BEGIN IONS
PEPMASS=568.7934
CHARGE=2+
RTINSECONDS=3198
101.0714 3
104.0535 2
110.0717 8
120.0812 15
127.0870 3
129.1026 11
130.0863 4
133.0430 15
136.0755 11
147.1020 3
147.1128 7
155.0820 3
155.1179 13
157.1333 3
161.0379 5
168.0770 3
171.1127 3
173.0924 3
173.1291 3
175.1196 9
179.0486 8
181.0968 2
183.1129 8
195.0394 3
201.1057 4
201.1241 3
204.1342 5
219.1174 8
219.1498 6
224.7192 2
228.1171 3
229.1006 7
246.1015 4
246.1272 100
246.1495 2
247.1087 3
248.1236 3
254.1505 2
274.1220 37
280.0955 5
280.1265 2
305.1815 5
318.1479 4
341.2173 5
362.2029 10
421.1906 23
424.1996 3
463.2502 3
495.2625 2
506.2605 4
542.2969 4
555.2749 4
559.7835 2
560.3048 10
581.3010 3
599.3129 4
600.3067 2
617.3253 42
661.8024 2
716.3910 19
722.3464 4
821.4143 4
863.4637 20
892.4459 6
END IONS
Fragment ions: y1 at 147.1128 | y2 at 204.1342 | y3 at 305.1815 | y4 at 362.2029 | y5 at 463.2502 | y6 at 560.3048 | y7 at 617.3253 | y8 at 716.3910 | y9 at 863.4637 | b2 at 274.1220 | b3 at 421.1906 | y1-H2O at 129.1026 | y1-NH3 at 130.0863 | y6-H2O at 542.2969 | y7-H2O at 599.3129 | a1 at 133.0430 | a2 at 246.1272 | precursor-H2O^2 at 559.7835 | int GP-CO at 127.0870 | int GP at 155.0820 | int VGP at 254.1505 | Imm-F at 120.0812
First choice: C[Carbamidomethyl]LFVGPTGTGK
Chance of being right: 0.99
Runners-up: none
Formula: C50H81N13O15S; Theoretical neutral mass: 1135.5696 Da; Error: +2.3 ppm; Backbone bonds with an ion: 9 of 10; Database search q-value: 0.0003; Cleavage: one end was not made by the enzyme; Order taken from the database: C1-L2

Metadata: Sampled organism(s): Chlamydomonas reinhardtii. Experimental condition: strain: 21gr (CC-1690, mt+); genotype: wild type; material: cilia. Proteins were subjected to digestion with trypsin. Fragmentation by HCD; spectra measured on Q Exactive HF.